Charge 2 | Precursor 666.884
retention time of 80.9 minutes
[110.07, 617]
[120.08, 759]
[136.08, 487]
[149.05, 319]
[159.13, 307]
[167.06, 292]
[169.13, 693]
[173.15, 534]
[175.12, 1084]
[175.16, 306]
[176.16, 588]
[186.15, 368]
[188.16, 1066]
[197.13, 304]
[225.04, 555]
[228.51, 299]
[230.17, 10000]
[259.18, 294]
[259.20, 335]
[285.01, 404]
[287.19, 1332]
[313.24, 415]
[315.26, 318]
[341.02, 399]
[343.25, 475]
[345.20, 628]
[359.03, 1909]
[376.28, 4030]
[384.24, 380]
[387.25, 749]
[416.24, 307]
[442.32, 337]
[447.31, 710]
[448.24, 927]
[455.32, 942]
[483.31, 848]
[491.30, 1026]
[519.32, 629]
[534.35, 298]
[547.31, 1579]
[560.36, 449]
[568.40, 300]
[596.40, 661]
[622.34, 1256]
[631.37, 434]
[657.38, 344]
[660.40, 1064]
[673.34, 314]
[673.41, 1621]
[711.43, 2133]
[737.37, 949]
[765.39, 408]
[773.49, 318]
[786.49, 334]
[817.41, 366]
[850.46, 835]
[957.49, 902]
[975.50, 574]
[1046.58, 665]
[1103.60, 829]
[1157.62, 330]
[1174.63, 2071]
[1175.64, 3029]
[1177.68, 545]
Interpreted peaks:
ion	m/z
y1 +K(tmt)	376.28
y2 +D	491.30
y3 +M	622.34
y4 +D	737.37
y5 +L	850.46
y7 +PV	1046.58
b1 +(tmt)-G	287.19
b2 +P	384.24
b3 +V	483.31
b4 +L	596.40
b5 +D	711.43
b7 +MD	957.49
a1	259.20
a3	455.32
a4	568.40
cleaved tag	230.17
Shortlist: {"(tmt)-GPVLDMDK(tmt)": "99%"}
Formula: C53[13C]8H103N11[15N]2O17S | Intensity explained: 45% | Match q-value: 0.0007 | Protein: Glucan 1,3-beta-glucosidase I/II (EXG1, P23776) | Taxon: Saccharomyces cerevisiae | Observed mass: 1331.753 Da | Residues the ladder does not order: none

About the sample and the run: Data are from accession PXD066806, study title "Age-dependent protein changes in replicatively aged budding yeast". Sample origin: Saccharomyces cerevisiae. The sample: strain: BY4743 (diploid); material: isolated nuclei. The protease used was trypsin. For these measurements the instrument was Q Exactive.